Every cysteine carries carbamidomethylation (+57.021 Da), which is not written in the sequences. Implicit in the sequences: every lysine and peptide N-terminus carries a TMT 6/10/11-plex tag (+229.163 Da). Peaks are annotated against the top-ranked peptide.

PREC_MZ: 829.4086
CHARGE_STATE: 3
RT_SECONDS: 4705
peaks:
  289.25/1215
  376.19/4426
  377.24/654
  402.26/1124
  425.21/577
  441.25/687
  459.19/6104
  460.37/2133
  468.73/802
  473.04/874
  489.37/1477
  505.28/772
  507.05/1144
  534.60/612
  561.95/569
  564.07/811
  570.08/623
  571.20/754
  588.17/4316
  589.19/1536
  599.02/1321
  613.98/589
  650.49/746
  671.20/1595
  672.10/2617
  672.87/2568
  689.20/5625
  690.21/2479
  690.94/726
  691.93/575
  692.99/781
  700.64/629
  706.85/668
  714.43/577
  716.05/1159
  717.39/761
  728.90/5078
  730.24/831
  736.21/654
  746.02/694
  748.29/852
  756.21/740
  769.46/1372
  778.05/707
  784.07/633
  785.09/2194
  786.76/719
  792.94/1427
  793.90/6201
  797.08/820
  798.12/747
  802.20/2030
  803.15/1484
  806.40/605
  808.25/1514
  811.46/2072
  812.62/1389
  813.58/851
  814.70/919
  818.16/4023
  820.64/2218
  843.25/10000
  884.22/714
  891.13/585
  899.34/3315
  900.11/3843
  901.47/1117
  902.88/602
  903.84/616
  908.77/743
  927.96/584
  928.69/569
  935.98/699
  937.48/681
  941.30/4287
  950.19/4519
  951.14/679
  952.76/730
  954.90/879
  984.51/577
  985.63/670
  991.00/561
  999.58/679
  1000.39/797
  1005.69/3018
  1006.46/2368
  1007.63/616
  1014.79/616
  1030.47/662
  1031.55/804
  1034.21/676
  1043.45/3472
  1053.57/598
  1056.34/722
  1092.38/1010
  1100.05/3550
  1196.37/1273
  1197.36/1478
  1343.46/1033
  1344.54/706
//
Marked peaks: 289.25 y2; 402.26 y3; 459.19 y4; 460.37 y4 iso1; 468.73 b6(2+); 570.08 y5-18; 571.20 y5-17; 588.17 y5; 589.19 y5 iso1; 671.20 y6-18; 672.10 b9(2+) or y6-17; 689.20 y6; 690.21 y6 iso1; 728.90 b10(2+); 756.21 b5-17; 802.20 y7; 843.25 b12(2+); 899.34 b13(2+); 901.47 y8; 950.19 b14(2+); 1005.69 b15-18(2+); 1030.47 y9; 1043.45 b16(2+); 1196.37 b8; 1343.46 b9; 1344.54 b9 iso1
Suggested sequence: QGDENYMEFLEVLTEGLNR 99%
Modified residues: only the fixed ones; Formula: C105[13C]4H169N26[15N]O37S; Mass error: +1.7 ppm; Source protein: Solute carrier family 12 member 7 (SLC12A7, Q9Y666); Organism: Homo sapiens; Observed mass: 2485.204 Da; Order not shown by the fragments: Q1-Y6, M7-E8, N18-R19

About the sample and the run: The sample analysed here came from Homo sapiens. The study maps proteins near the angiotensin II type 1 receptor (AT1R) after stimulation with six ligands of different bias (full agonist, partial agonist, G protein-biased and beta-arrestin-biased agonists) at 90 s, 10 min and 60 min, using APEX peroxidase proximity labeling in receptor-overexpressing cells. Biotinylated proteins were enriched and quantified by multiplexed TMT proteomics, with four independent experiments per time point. Sample details: material: cells (streptavidin-enriched proximity-labeled proteins); genotype: doxycycline-inducible AT1R-APEX overexpression; extract: biotin-streptavidin enrichment; method: TMT multiplexed labeling, Orbitrap. Digestion: trypsin. The experiment used CID for fragmentation. Fragments were measured at unit resolution, so match them within 0.5 m/z.